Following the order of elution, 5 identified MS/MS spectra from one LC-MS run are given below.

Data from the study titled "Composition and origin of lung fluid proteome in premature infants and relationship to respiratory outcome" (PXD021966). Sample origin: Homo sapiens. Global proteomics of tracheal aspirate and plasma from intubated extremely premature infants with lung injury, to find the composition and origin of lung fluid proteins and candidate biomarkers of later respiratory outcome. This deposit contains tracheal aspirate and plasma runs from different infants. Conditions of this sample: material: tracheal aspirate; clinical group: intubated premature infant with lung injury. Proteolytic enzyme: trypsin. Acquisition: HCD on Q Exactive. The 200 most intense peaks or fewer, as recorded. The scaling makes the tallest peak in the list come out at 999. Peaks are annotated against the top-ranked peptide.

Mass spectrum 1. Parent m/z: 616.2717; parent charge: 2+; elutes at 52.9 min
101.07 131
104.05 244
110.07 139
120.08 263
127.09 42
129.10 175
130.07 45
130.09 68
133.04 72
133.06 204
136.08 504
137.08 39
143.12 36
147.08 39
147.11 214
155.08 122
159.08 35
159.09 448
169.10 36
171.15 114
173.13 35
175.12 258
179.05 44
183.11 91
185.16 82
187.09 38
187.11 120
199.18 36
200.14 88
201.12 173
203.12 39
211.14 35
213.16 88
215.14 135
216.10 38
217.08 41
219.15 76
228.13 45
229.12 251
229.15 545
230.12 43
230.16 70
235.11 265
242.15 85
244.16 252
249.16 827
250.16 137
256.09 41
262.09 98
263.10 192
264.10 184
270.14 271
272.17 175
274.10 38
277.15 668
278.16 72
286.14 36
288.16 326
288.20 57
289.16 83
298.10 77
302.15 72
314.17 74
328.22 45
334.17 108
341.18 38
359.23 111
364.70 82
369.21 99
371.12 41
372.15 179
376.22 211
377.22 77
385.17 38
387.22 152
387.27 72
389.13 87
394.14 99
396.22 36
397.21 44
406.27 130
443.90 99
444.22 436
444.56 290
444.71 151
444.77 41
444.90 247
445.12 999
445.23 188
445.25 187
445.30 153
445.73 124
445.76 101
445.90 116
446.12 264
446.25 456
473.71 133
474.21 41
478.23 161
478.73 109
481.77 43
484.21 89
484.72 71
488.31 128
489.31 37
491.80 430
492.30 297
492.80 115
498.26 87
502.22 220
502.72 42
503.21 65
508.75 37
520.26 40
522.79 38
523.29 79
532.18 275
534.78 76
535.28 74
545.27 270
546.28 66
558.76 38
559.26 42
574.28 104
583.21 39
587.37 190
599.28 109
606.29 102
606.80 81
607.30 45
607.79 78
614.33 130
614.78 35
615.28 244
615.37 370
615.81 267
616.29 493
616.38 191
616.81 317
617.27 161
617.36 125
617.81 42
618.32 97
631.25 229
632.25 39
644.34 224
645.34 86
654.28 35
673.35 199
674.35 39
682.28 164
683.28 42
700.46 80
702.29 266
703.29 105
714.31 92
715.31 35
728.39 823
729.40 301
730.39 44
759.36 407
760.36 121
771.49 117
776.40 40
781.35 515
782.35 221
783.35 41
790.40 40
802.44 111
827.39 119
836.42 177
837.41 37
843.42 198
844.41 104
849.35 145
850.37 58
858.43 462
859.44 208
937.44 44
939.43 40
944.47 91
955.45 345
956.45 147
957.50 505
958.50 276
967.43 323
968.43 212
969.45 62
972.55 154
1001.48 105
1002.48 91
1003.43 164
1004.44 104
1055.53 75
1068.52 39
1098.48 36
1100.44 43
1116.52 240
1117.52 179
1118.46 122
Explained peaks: 372.15 = y3, 532.18 = y4, 631.25 = y5, 702.29 = y6, 849.35 = y7, 473.71 = y8++, 1003.43 = y9, 502.22 = y9++, 1118.46 = y10, 229.12 = b2, 286.14 = b3, 217.08 = y2-H2O, 1100.44 = y10-H2O, 201.12 = a2, 110.07 = Imm-H, 120.08 = Imm-F, 133.04 = Imm-C(cam), 474.21 = y8++ M+1, 502.72 = y9++ M+1, 632.25 = y5 M+1, 703.29 = y6 M+1, 1004.44 = y9 M+1
Assignment: LDGPFAVC(cam)HDT
Confidence in the match: probable, 90%
Modified residues: carbamidomethylation on C8
Molecular formula: C53H78N14O18S
Calculated mass: 1230.5339 Da
Share of listed intensity explained: 10%
Bond coverage: 8 of 10
Neutral mass: 1230.529 Da
Order taken from the database: H9-T11

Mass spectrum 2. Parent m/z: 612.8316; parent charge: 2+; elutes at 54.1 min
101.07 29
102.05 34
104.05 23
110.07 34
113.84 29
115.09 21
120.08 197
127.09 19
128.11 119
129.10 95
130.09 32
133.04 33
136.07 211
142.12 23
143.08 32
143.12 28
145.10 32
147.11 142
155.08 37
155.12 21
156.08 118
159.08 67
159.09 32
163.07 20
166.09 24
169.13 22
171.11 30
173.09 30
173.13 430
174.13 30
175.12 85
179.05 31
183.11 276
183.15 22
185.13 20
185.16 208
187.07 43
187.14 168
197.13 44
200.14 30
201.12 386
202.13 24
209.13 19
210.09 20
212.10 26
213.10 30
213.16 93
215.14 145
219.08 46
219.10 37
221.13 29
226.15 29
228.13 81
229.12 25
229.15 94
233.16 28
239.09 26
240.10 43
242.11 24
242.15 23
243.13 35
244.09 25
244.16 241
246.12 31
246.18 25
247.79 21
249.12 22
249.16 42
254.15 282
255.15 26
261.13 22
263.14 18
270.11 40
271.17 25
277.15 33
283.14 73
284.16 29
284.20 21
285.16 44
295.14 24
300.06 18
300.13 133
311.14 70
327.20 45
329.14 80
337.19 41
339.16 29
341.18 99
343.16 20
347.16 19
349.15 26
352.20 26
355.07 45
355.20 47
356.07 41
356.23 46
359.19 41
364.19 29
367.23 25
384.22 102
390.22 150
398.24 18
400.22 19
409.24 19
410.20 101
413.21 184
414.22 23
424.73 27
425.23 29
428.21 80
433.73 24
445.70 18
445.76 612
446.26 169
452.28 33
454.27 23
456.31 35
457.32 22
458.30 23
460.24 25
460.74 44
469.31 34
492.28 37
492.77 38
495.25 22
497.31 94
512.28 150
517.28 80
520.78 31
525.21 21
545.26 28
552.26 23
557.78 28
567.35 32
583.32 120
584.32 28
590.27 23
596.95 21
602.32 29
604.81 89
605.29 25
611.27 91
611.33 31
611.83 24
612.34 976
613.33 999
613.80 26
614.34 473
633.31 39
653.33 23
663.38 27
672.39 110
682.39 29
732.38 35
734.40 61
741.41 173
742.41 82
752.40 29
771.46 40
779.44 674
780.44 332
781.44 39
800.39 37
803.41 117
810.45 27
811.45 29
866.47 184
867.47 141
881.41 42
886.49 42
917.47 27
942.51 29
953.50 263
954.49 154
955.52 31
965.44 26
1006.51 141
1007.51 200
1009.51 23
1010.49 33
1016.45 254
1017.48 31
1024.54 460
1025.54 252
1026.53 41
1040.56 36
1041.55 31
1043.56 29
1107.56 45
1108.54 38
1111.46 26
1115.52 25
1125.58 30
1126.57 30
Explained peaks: 156.08 = y1, 213.10 = y2, 300.13 = y3, 413.21 = y4, 512.28 = y5, 583.32 = y6, 682.39 = y7, 779.44 = y8, 390.22 = y8++, 866.47 = y9, 433.73 = y9++, 953.50 = y10, 1024.54 = y11, 1125.58 = y12, 201.12 = b2, 359.19 = b4, 424.73 = y9-H2O++, 1107.56 = y12-H2O, 183.11 = b2-H2O, 254.15 = b3-H2O, 341.18 = b4-H2O, 428.21 = b5-H2O, 173.13 = a2, 244.16 = a3, 143.12 = VA-CO internal, 145.10 = TA-CO internal, 155.08 = TA-H2O internal, 159.08 = AS internal, 169.13 = PV-CO internal, 171.11 = VA internal, 173.09 = TA internal, 185.16 = VL-CO internal, 197.13 = PV internal, 213.16 = VL internal, 284.16 = SPV internal, 343.16 = ASSP internal, 347.16 = TASS internal, 355.20 = SPVA internal, 367.23 = PVAV internal, 110.07 = Imm-H, 174.13 = a2 M+1, 202.13 = b2 M+1, 255.15 = b3-H2O M+1, 414.22 = y4 M+1, 425.23 = y9-H2O++ M+1, 584.32 = y6 M+1, 780.44 = y8 M+1, 781.44 = y8 M+2, 867.47 = y9 M+1, 1025.54 = y11 M+1
Assignment: VTASSPVAVLSGH
Confidence in the match: confident, 99%
Modified residues: none
Molecular formula: C53H89N15O18
Calculated mass: 1223.6510 Da
Share of listed intensity explained: 38%
Bond coverage: 12 of 12
Neutral mass: 1223.649 Da
Order taken from the database: none

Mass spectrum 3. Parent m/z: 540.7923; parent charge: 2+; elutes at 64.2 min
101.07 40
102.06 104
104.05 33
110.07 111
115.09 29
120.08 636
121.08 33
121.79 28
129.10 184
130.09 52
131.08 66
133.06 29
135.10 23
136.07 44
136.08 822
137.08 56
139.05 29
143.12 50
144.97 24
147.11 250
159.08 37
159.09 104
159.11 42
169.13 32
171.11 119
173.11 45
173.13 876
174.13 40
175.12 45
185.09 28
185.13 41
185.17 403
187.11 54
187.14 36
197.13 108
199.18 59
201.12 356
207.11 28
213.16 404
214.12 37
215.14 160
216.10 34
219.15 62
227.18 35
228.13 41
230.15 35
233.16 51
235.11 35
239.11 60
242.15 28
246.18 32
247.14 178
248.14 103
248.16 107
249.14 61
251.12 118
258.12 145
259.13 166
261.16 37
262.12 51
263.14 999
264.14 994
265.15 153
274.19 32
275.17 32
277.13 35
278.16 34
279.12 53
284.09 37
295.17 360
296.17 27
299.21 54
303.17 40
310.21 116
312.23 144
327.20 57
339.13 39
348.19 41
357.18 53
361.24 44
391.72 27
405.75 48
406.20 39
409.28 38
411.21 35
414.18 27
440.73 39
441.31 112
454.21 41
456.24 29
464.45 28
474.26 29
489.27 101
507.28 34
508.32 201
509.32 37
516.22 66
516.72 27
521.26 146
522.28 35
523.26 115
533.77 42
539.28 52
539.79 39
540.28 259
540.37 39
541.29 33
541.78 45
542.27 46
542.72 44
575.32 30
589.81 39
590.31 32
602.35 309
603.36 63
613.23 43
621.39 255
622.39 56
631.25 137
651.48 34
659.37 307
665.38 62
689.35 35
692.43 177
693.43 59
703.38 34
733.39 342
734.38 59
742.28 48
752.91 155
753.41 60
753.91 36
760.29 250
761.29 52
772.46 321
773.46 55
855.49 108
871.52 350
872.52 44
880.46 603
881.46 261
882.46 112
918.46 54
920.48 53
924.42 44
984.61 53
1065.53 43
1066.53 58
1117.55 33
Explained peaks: 147.11 = y1, 246.18 = y2, 489.27 = y4, 602.35 = y5, 733.39 = y6, 880.46 = y7, 440.73 = y7++, 201.12 = b2, 348.19 = b3, 129.10 = y1-H2O, 130.09 = y1-NH3, 173.13 = a2, 357.18 = LNE internal, 102.06 = Imm-E, 104.05 = Imm-M, 120.08 = Imm-F, 121.08 = Imm-F M+1, 174.13 = a2 M+1, 603.36 = y5 M+1, 881.46 = y7 M+1, 882.46 = y7 M+2
Assignment: SLFMLNEVK
Confidence in the match: confident, 98%
Modified residues: none
Molecular formula: C49H81N11O14S
Calculated mass: 1079.5685 Da
Share of listed intensity explained: 26%
Bond coverage: 6 of 8
Neutral mass: 1079.570 Da
Order taken from the database: S1-L2, N6-E7

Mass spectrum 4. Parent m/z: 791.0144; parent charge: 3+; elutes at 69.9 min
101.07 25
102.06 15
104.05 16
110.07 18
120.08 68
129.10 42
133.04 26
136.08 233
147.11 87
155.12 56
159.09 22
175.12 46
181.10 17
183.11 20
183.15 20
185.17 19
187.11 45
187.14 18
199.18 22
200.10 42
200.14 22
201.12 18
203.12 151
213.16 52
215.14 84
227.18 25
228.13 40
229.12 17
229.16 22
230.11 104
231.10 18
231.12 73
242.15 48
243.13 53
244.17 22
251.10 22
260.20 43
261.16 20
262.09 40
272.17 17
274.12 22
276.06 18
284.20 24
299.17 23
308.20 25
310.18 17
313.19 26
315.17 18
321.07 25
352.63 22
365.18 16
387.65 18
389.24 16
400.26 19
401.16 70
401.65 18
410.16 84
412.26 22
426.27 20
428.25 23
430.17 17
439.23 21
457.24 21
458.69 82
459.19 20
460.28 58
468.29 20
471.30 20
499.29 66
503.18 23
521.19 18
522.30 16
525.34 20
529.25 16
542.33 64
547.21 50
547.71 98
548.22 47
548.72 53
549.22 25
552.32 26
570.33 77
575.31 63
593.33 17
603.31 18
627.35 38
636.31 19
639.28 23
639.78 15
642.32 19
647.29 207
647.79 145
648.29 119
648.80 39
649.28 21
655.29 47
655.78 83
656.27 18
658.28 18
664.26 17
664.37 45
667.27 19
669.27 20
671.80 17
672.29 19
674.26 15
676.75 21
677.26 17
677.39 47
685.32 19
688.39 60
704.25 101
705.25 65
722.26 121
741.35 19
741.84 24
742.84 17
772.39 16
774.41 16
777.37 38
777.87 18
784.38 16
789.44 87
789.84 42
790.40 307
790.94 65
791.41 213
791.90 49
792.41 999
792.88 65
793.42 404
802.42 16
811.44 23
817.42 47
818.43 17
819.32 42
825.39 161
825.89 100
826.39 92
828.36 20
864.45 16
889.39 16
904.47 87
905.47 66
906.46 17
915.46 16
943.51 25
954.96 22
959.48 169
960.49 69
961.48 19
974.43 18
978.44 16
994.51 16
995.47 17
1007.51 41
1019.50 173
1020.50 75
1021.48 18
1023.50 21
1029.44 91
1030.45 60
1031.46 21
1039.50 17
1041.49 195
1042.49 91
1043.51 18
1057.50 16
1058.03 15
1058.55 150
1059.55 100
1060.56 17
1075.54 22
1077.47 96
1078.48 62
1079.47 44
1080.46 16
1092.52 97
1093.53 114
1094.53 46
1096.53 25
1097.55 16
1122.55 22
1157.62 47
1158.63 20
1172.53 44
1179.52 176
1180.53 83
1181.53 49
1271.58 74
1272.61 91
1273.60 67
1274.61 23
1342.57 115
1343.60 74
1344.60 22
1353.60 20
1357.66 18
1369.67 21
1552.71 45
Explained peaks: 147.11 = y1, 260.20 = y2, 389.24 = y3, 460.28 = y4, 575.31 = y5, 688.39 = y6, 817.42 = y7, 904.47 = y8, 1019.50 = y9, 1179.52 = y10, 1342.57 = y11, 671.80 = y11++, 1552.71 = y13, 825.39 = y14++, 321.07 = b2, 521.19 = b4, 722.26 = b6, 819.32 = b7, 1029.44 = b9, 129.10 = y1-H2O, 503.18 = b4-H2O, 704.25 = b6-H2O, 133.04 = a1, 308.20 = PPL internal, 315.17 = SIN internal, 102.06 = Imm-E, 136.08 = Imm-Y, 705.25 = b6-H2O M+1, 825.89 = y14++ M+1, 826.39 = y14++ M+2, 905.47 = y8 M+1, 1020.50 = y9 M+1, 1030.45 = b9 M+1, 1031.46 = b9 M+2, 1180.53 = y10 M+1, 1181.53 = y10 M+2
Assignment: C(cam)C(cam)SINSPPLYC(cam)DSEIDAELK
Confidence in the match: confident, 99%
Modified residues: carbamidomethylation on C1, carbamidomethylation on C2 and carbamidomethylation on C11
Molecular formula: C98H155N25O37S3
Calculated mass: 2370.0178 Da
Share of listed intensity explained: 23%
Bond coverage: 15 of 19
Neutral mass: 2370.021 Da
Order taken from the database: S3-I4, N5-S6, P8-L9

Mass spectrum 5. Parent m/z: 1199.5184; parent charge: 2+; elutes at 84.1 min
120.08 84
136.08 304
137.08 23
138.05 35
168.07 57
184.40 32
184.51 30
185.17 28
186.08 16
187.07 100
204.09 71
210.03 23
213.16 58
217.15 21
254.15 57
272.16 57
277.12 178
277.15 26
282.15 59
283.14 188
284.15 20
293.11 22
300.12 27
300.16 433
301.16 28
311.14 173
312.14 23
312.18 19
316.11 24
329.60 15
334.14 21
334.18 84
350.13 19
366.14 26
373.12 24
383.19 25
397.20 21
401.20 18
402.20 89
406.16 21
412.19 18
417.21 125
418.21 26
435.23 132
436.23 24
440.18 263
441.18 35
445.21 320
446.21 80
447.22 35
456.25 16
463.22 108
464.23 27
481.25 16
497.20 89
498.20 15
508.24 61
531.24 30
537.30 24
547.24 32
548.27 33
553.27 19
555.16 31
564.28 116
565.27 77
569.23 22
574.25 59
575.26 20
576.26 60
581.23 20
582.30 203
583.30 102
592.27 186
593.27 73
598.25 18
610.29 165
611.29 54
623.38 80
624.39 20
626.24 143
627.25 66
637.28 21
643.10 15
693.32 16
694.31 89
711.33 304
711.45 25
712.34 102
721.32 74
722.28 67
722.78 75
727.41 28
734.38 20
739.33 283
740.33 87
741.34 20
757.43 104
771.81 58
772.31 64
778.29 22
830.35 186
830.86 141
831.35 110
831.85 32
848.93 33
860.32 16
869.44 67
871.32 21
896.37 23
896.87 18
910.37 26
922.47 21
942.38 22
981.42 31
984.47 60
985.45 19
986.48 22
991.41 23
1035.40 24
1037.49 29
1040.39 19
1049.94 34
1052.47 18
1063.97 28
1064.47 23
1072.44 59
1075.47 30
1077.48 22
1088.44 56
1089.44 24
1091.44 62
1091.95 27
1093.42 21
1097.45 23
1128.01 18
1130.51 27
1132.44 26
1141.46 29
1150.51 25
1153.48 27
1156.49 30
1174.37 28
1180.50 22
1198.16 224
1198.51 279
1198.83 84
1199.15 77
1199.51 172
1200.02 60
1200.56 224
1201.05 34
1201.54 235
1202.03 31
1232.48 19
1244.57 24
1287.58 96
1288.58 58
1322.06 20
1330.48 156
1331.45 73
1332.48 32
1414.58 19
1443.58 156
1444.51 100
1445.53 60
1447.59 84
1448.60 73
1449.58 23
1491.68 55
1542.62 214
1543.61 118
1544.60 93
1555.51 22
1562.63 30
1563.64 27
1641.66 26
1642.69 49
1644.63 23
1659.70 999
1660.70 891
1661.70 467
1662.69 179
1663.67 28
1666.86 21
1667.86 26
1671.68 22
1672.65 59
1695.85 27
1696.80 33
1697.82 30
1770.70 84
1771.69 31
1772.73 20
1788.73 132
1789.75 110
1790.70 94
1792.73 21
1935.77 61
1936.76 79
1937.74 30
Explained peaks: 217.15 = y2, 623.38 = y6, 869.44 = y8, 984.47 = y9, 1287.58 = y12, 1447.59 = y13, 1562.63 = y14, 1659.70 = y15, 830.35 = y15++, 1788.73 = y16, 1935.77 = y17, 1049.94 = y18++, 187.07 = b2, 300.16 = b3, 463.22 = b4, 610.29 = b5, 739.33 = b6, 1091.44 = b19++, 548.27 = y10-H2O++, 1641.66 = y15-H2O, 1770.70 = y16-H2O, 1097.45 = y19-H2O++, 282.15 = b3-H2O, 445.21 = b4-H2O, 592.27 = b5-H2O, 721.32 = b6-H2O, 1093.42 = b9-H2O, 272.16 = a3, 711.33 = a6, 1199.51 = precursor++, 185.17 = VL-CO internal, 213.16 = VL internal, 277.12 = FE internal, 283.14 = YF-CO internal, 311.14 = YF internal, 334.18 = GIY internal, 373.12 = PDC(cam) internal, 440.18 = YFE internal, 481.25 = GIYF internal, 120.08 = Imm-F, 136.08 = Imm-Y, 137.08 = Imm-Y M+1, 284.15 = YF-CO internal M+1, 301.16 = b3 M+1, 312.14 = YF internal M+1, 441.18 = YFE internal M+1, 446.21 = b4-H2O M+1, 464.23 = b4 M+1, 624.39 = y6 M+1, 712.34 = a6 M+1, 740.33 = b6 M+1, 1200.02 = precursor++ M+1, 1288.58 = y12 M+1, 1448.60 = y13 M+1, 1563.64 = y14 M+1, 1660.70 = y15 M+1, 1661.70 = y15 M+2, 1662.69 = y15 M+3, 1771.69 = y16-H2O M+1, 1789.75 = y16 M+1
Assignment: EGIYFEPDC(cam)SSEDMDHGVLVV
Confidence in the match: confident, 99%
Modified residues: carbamidomethylation on C9
Molecular formula: C103H152N24O38S2
Calculated mass: 2397.0141 Da
Share of listed intensity explained: 53%
Bond coverage: 12 of 20
Neutral mass: 2397.022 Da
Order taken from the database: E1-G2, S10-E12, M14-D15, H16-L19